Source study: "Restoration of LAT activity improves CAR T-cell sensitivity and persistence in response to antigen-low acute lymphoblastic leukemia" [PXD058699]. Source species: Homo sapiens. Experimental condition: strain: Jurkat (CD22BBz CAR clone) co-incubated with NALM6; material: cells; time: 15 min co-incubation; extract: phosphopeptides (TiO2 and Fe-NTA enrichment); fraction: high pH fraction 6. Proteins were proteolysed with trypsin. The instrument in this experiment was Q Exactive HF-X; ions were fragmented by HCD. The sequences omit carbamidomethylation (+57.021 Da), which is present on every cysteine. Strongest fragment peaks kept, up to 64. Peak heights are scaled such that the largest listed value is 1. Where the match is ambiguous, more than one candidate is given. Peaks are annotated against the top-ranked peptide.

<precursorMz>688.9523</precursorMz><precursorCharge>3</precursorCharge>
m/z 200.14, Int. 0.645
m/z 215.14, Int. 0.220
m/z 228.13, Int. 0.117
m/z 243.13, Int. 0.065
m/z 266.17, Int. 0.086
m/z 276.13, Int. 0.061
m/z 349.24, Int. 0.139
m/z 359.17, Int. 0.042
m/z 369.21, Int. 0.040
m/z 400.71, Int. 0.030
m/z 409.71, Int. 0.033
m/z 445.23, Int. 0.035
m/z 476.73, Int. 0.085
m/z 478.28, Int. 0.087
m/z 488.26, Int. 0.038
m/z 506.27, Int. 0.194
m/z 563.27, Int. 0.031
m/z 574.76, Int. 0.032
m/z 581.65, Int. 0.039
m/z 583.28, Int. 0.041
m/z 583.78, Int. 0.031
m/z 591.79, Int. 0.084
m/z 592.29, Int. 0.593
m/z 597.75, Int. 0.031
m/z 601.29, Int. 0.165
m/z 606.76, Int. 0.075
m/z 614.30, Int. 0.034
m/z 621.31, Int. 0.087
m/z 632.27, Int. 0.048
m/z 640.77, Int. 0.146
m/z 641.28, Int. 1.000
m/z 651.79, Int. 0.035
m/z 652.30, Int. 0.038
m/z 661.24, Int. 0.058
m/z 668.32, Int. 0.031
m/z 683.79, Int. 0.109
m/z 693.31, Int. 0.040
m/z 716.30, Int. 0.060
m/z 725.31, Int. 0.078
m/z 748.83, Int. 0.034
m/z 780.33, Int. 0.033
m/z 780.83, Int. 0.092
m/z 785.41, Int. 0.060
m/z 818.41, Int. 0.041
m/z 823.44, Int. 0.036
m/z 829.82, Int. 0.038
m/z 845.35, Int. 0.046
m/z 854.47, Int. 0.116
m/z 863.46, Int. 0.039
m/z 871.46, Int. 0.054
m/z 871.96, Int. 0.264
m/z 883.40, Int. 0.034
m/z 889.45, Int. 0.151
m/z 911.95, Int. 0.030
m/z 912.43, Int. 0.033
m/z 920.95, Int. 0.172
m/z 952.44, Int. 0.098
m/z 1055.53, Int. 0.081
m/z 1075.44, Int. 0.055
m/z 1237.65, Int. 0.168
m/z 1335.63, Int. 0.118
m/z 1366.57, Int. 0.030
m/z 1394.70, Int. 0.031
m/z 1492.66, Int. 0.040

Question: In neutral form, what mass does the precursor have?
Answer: Mass (neutral) 2063.835 Da, computed as (m/z − 1.00728) × 3.

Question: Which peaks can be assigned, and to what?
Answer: y2 266.17, y6 716.30, y7 845.35, y9 1075.44, y10++ 606.76, y12 1366.57, y12++ 683.79, b2 243.13, y10-H2O++ 597.75, y12-CH4SO++ 651.79, y13-H3PO4++ 725.31, y14-NH3++ 829.82, b5-H3PO4 601.29, a2 215.14, y12-CH4SO++ isotope 652.30

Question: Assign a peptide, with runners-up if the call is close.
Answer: ELFQT[Phospho]PGHTEESM[Oxidation]TDDK[Label:2H(4)]
Probability correct: 99%
Runners-up: none found

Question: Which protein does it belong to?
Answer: Proliferation marker protein Ki-67 (MKI67, P46013), residues 1959 to 1975.

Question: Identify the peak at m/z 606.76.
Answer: The peak at m/z 606.76 is assigned to y10++, which represents the last 10 residues (HTEESMTDDK), charge 2+.

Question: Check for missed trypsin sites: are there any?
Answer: No site was missed.